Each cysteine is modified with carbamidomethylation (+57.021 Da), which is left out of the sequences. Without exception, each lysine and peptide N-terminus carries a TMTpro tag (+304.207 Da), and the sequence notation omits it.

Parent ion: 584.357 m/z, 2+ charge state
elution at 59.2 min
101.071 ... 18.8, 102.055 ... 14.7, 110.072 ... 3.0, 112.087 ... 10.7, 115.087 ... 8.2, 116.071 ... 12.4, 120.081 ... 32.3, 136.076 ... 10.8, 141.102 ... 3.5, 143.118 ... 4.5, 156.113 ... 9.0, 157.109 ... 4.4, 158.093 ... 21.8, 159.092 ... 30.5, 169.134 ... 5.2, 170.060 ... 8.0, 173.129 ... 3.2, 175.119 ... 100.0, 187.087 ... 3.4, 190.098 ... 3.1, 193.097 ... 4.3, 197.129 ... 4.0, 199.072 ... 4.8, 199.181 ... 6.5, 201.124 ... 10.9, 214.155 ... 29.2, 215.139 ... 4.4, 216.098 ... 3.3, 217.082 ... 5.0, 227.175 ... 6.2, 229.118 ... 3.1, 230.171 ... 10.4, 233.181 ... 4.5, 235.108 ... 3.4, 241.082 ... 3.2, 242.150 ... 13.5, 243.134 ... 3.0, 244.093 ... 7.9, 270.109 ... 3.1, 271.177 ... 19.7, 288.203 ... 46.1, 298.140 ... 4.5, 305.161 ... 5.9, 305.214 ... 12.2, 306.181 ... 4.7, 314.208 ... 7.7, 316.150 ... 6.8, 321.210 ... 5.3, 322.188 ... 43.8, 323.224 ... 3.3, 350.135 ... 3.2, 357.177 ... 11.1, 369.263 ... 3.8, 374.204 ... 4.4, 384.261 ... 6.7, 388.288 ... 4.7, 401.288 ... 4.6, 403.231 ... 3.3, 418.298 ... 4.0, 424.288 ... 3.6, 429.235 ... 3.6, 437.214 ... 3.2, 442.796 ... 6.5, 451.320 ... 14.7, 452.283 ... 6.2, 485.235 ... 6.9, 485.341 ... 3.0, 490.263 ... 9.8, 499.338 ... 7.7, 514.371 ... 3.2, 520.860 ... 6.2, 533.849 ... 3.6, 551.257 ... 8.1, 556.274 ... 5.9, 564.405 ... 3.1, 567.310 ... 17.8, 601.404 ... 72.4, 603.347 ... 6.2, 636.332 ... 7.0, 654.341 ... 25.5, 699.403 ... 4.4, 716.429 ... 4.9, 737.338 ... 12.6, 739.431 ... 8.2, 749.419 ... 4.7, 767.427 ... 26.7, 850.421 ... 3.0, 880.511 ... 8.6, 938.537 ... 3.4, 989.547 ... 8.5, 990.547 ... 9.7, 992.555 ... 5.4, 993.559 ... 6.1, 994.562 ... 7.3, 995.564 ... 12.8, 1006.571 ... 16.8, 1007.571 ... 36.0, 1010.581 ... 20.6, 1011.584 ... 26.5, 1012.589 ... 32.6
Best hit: FDSLLLR
How sure: 0.99
Could also be: none
Formula: C48[13C]7H91N11[15N]2O14; Protein: Zinc finger CCCH-type with G patch domain-containing protein (ZGPAT, Q8N5A5); Location: 250-256; Taxon: Homo sapiens; Residues whose order the peaks leave open: none
Annotated peaks: imm(R-NH3) (112.087) | imm(F) (120.081) | y1-H2O (157.109) | y1-NH3 (158.093) | y1 (175.119) | y2-NH3 (271.177) | y2 (288.203) | int. DSL-H2O (298.140) | tag ion (305.214) | int. SLL (314.208) | int. DSL (316.150) | y3-NH3 (384.261) | y3 (401.288) | a1 (424.288) | int. DSLL (429.235) | b1 (452.283) | y4 (514.371) | b2 (567.310) | y5 (601.404) | b3-H2O (636.332) | b3 (654.341) | y6-NH3 (699.403) | y6 (716.429) | a4 (739.431) | b4-H2O (749.419) | b4 (767.427) | b5 (880.511)

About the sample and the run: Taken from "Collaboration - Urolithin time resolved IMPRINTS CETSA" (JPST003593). Sample source (organism): Homo sapiens. Conditions of this sample: strain: HEK293; material: cells; fraction: 18. The proteins had been digested by trypsin. Fragment spectra were generated by HCD and measured on Q Exactive.